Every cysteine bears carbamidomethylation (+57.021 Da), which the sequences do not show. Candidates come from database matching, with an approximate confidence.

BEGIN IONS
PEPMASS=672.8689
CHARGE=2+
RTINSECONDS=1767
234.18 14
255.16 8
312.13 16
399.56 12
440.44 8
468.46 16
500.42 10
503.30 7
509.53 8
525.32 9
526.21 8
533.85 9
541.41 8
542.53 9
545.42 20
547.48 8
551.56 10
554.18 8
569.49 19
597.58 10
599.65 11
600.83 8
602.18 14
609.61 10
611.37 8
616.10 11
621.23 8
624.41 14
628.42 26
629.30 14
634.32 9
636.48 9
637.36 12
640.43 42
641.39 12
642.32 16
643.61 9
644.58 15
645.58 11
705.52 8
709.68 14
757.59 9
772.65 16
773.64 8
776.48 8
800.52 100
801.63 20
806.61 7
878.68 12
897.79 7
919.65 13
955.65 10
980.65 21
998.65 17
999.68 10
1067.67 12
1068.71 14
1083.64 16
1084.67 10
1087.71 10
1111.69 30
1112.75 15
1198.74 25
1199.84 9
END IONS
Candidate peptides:
#1 RTPITACPTISK (0.99)
Modifications: only the fixed ones; Chemical formula: C57H101N17O18S; Error: +0.1 ppm; Bond coverage: 8 of 11; Observed mass: 1343.723 Da
Explained peaks: y2 = 234.18 | a4 = 440.44 | b4 = 468.46 | a5 = 541.41 | y5 = 545.42 | b5 = 569.49 | b6 = 640.43 | b6 isotope = 641.39 | y6 = 705.52 | y7 = 776.48 | b7 = 800.52 | b7 isotope = 801.63 | b9-H2O = 980.65 | b9 = 998.65 | b9 isotope = 999.68 | y10 = 1087.71 | b10 = 1111.69 | b10 isotope = 1112.75 | b11 = 1198.74 | b11 isotope = 1199.84

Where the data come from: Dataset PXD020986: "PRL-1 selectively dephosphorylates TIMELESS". The sample derives from Drosophila melanogaster. Experimental condition: strain: S2; material: cells, immunoprecipitated gel band. The protease here was trypsin. The fragmentation method was CID, and the measurements were made on LTQ Orbitrap Elite. Fragment m/z values are accurate only to about 0.5.